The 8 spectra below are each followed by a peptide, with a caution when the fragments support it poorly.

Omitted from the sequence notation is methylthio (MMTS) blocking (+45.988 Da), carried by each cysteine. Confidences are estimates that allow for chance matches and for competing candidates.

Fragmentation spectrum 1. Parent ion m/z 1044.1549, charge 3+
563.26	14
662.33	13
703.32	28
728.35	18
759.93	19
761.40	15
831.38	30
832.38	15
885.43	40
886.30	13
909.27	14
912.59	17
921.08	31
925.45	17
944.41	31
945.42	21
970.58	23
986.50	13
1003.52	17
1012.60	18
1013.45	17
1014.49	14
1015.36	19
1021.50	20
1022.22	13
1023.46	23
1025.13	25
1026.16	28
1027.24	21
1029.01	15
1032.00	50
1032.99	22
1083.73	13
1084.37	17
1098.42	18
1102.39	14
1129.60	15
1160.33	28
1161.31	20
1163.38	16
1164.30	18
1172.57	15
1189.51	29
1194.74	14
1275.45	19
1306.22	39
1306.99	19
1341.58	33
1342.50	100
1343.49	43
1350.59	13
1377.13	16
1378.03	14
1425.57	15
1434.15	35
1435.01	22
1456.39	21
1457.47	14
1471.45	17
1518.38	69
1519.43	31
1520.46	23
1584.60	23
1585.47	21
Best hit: MAQFTYEDQDQQVNAAVSSAIQNAAANSR as its M+2 isotope, 90%
Mods: none | Monoisotopic mass: 3127.4265 Da
Fragment ions: y7 (703.32), y8 (831.38), y9 (944.41), y10 (1015.36), y11 (1102.39), y12 (1189.51), y22^2 (1129.60), y24^2 (1275.45), b13 (1584.60), b15^2 (885.43), b16^2 (921.08), b17^2 (970.58), b24^2 (1306.22), b25^2 (1341.58), b26^2 (1377.13), b27^2 (1434.15), y8 iso1 (832.38), y9 iso1 (945.42), b13 iso1 (1585.47)

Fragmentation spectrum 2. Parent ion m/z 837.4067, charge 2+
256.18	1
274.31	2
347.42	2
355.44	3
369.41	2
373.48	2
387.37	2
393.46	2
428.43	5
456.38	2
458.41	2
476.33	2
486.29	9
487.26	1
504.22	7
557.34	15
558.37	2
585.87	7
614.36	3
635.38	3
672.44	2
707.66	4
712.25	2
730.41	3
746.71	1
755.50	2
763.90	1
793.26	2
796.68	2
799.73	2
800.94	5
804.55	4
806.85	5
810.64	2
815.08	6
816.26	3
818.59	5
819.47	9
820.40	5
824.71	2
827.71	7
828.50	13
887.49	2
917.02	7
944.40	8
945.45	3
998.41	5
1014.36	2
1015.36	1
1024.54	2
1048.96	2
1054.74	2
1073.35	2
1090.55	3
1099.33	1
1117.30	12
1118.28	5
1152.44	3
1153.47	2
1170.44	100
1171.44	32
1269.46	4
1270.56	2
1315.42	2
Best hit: MN[Deamidated]GTVPEGSQDPITVK, 95%
Mods: deamidation on N2 | Monoisotopic mass: 1672.7978 Da | Error: +0.6 ppm
Fragment ions: y5 (557.34), y9 (944.40), y11 (1170.44), y11^2 (585.87), y12 (1269.46), y12^2 (635.38), b5 (504.22), b7 (730.41), b11 (1117.30), y11-H2O (1152.44), b5-H2O (486.29), a5 (476.33), parent-H2O^2 (828.50), y5 iso1 (558.37), y9 iso1 (945.45), b11 iso1 (1118.28), y11 iso1 (1171.44), y12 iso1 (1270.56)

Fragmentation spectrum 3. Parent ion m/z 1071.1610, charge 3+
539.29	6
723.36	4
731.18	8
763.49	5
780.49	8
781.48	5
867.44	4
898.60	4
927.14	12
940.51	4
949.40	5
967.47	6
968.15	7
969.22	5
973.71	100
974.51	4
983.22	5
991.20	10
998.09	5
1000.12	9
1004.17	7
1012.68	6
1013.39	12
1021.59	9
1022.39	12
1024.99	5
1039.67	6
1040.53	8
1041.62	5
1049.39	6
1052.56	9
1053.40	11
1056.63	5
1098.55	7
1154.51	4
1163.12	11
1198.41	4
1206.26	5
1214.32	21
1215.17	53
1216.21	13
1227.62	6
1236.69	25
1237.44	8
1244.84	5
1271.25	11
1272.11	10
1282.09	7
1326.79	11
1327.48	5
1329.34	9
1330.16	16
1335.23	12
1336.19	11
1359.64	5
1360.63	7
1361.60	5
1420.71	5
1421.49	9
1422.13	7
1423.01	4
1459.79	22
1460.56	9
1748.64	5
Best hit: YEPYWFEDDLGSNNSGYYTLQAVLTHK as its M+1 isotope, 90%
Mods: none | Monoisotopic mass: 3209.4618 Da
Fragment ions: y16^2 (898.60), y17^2 (927.14), y20^2 (1098.55), y21^2 (1163.12), y22^2 (1236.69), y25^2 (1459.79), y25^3 (973.71)

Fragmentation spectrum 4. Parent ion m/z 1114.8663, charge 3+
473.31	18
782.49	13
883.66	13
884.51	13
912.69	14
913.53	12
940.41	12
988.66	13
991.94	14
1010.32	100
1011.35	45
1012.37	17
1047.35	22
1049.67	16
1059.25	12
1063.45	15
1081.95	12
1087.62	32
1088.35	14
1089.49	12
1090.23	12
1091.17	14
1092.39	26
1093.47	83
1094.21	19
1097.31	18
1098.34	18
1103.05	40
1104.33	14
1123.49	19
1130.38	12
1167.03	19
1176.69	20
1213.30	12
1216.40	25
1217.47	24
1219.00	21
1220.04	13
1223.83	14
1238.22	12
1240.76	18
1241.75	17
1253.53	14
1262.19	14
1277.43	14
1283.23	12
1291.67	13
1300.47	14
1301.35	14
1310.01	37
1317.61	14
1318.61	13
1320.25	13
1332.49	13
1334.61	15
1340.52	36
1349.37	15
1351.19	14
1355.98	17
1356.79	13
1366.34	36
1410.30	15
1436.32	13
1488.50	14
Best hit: NSIM[Oxidation]CLHEIITGLQFNVNELPMGHDGLQR as its M+1 isotope, 40% / N[Deamidated]SIM[Oxidation]CLHEIITGLQFNVNELPMGHDGLQR, 40%
Fragment ions for the leading candidate: y4 (473.31), y9 (1010.32), y10 (1123.49), y19^2 (1063.45), y21^2 (1176.69), y23^2 (1310.01), b9 (1103.05), b10 (1216.40), b11 (1317.61), b17^2 (988.66), y24^2 or y12 (1366.34), y9 iso1 (1011.35), b10 iso1 (1217.47), b11 iso1 (1318.61)

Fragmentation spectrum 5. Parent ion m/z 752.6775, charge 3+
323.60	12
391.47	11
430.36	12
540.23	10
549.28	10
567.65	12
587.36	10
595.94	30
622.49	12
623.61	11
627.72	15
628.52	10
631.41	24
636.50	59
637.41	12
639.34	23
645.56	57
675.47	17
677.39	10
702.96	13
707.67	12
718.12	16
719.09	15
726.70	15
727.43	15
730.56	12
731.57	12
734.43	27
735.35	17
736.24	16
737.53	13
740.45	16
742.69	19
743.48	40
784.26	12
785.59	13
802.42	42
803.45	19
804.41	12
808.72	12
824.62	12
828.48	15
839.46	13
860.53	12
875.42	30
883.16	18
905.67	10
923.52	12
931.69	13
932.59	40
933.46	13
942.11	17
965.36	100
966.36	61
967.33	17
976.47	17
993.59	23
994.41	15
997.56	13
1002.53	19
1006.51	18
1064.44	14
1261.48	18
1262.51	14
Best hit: LHPPDNGWGDTVYYCVFPK as its M+2 isotope, 50% / LHPPDN[Deamidated]GWGDTVYYCVFPK as its M+1 isotope, 50%
Fragment ions for the leading candidate: y5 (639.34), y6 (802.42), y7 (965.36), y8 (1064.44), y15^2 (905.67), y17^2 (1002.53), b7 (731.57), b11^2 (595.94), b12^2 (645.56), b14^2 (808.72), b15^2 (883.16), b16^2 (932.59), b12-H2O^2 (636.50), b16-H2O^2 (923.52), y6 iso1 (803.45), y7 iso1 (966.36)

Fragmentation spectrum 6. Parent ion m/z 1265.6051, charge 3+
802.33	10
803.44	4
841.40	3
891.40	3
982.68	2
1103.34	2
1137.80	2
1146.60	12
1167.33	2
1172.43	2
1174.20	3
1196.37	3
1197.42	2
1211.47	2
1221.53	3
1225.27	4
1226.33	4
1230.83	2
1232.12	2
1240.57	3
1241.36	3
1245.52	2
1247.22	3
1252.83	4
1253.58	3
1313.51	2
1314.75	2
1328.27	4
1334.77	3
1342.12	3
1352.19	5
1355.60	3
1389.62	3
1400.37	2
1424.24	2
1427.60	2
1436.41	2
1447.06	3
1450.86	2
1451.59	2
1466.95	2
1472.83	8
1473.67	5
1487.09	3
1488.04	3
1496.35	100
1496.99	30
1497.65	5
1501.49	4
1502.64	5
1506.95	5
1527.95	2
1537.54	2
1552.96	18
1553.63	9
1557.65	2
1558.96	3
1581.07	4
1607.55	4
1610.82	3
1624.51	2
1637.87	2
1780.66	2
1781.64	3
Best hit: FVDPMVLPPEYGGVGPELDPEQLQQYIFEN[Deamidated]ESR as its M+1 isotope, 25% / FVDPMVLPPEYGGVGPELDPEQLQ[Deamidated]QYIFENESR as its M+1 isotope, 25% / FVDPMVLPPEYGGVGPELDPEQLQQYIFENESR as its M+2 isotope, 20% / FVDPMVLPPEYGGVGPELDPEQLQQ[Deamidated]YIFENESR as its M+1 isotope, 15%
Fragment ions for the leading candidate: y11 (1427.60), y19^2 (1146.60), y26^2 (1496.35), y27^2 (1552.96), b7 (802.33), b7 iso1 (803.44)

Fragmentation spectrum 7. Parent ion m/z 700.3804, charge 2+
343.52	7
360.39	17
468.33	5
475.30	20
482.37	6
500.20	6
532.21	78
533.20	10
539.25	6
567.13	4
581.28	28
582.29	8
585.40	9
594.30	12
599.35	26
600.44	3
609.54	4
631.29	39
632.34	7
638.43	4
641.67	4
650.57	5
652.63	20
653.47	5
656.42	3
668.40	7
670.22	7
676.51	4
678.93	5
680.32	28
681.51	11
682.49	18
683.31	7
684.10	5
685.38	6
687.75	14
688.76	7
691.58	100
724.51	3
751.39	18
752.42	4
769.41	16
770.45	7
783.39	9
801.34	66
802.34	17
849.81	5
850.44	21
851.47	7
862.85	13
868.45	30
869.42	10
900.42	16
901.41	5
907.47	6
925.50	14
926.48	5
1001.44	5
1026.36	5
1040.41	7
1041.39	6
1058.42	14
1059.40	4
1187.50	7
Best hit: VLEGTVVAVGN[Deamidated]GQR, 95%
Mods: deamidation on N11 | Monoisotopic mass: 1398.7467 Da | Error: -0.3 ppm
Fragment ions: y4 (475.30), y5 (532.21), y6 (631.29), y8 (801.34), y9 (900.42), y10 (1001.44), y11 (1058.42), y12 (1187.50), y12^2 (594.30), b5 (500.20), b6 (599.35), b8 (769.41), b9 (868.45), b10 (925.50), y7-NH3 (685.38), y8-H2O (783.39), y12-H2O^2 (585.40), b5-H2O (482.37), b6-H2O (581.28), b7-H2O (680.32), b8-H2O (751.39), b9-H2O (850.44), b10-H2O (907.47), parent-H2O^2 (691.58), y5 iso1 (533.20), b6 iso1 (600.44), y6 iso1 (632.34), b7-H2O iso1 (681.51), b8-H2O iso1 (752.42), b8 iso1 (770.45), y8 iso1 (802.34), b9-H2O iso1 (851.47), b9 iso1 (869.42), y9 iso1 (901.41), b10 iso1 (926.48), y11 iso1 (1059.40)

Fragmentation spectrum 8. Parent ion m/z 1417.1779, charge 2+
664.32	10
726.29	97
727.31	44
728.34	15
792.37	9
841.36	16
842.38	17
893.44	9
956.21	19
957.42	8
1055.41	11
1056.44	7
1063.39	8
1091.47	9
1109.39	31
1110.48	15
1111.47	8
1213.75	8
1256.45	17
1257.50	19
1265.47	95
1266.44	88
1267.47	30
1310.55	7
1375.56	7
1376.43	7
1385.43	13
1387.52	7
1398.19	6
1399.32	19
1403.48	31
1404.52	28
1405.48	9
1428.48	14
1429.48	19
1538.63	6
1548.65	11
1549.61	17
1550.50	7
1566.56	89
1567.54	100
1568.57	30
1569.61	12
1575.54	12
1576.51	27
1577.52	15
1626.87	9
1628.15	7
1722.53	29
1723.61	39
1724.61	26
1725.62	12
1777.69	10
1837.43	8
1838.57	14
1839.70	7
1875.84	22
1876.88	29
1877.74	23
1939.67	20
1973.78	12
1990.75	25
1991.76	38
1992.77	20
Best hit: HGGLSLVQTTDFFYPLVDDPYMMGK as its M+2 isotope, 99%
Mods: none | Monoisotopic mass: 2830.3346 Da
Fragment ions: y6 (726.29), y7 (841.36), y8 (956.21), y9 (1055.41), y11 (1265.47), y12 (1428.48), y13 (1575.54), y14 (1722.53), b7 (664.32), b8 (792.37), b9 (893.44), b11 (1109.39), b12 (1256.45), b13 (1403.48), b14 (1566.56), b17 (1875.84), b18 (1990.75), b11-H2O (1091.47), b13-H2O (1385.43), b14-H2O (1548.65), b14-NH3 (1549.61), b18-NH3 (1973.78), a13 (1375.56), a14 (1538.63), y6 iso1 (727.31), y9 iso1 (1056.44), b11 iso1 (1110.48), y11 iso1 (1266.44), b13 iso1 (1404.52), b14-NH3 iso1 (1550.50), b14 iso1 (1567.54), b17 iso1 (1876.88), b18 iso1 (1991.76)

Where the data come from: Source species: Bemisia tabaci. Sample details: material: whole adult insects; medium: cotton seedlings. The protein sample was treated with trypsin for digestion. Run on LTQ Orbitrap Velos. The fragment scans are low resolution (about ±0.5 m/z).